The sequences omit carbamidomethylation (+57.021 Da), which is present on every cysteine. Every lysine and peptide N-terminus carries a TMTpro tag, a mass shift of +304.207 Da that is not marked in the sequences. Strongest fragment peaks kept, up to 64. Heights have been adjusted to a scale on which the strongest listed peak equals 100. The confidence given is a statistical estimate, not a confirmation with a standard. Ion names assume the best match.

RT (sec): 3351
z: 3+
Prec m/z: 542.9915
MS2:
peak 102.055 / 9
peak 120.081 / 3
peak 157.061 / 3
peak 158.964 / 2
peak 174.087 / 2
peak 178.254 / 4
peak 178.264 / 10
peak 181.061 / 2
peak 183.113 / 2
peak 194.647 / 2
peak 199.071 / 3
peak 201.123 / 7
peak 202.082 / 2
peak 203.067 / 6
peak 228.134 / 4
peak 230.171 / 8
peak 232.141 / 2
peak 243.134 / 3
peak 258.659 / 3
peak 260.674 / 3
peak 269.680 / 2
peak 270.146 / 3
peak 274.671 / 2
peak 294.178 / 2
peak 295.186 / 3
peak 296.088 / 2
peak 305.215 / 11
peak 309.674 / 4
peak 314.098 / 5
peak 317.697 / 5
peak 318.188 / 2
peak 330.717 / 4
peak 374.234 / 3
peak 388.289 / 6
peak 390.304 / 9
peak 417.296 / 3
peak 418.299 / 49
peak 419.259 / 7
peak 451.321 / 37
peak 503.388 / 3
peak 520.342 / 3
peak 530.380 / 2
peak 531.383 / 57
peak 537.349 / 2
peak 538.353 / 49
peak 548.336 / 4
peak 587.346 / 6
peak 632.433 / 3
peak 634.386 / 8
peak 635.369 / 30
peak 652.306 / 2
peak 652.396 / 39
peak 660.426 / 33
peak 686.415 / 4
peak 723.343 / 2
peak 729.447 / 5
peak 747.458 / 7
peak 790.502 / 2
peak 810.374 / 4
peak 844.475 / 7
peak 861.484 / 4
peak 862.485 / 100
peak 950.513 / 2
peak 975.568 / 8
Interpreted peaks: 102.055 is imm. E, 174.087 is internal-NS-28, 202.082 is internal-NS, 203.067 is internal-SD, 228.134 is internal-LN, 243.134 is internal-IE, 260.674 is y2-18^2, 269.680 is y2^2, 305.215 is whole tag, 317.697 is y3-18^2, 318.188 is y3-17^2, 374.234 is y4-18^2, 390.304 is a1, 418.299 is b1, 451.321 is y1, 503.388 is a2, 520.342 is y2-18, 531.383 is b2, 538.353 is y2, 632.433 is a3, 634.386 is y3-18, 635.369 is y3-17, 652.396 is y3, 660.426 is b3, 729.447 is b4-18, 747.458 is b4, 844.475 is b5-18, 862.485 is b5, 950.513 is y6-17, 975.568 is b6
Top candidate: LIESDLNSK
Est. probability: 0.99
Alternative assignments: none in contention
Modified residues: only the fixed ones; Chemical formula: C59[13C]14H125N13[15N]4O23; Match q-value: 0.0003; Protein's organism: Mus musculus; Precursor neutral mass: 1625.953 Da

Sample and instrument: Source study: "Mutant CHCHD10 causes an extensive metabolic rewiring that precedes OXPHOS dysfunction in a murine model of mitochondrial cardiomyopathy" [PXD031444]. The sample originates from Mus musculus. The sample: material: heart. Digestion: trypsin. MS instrument: Orbitrap Fusion Lumos | fragmentation: HCD.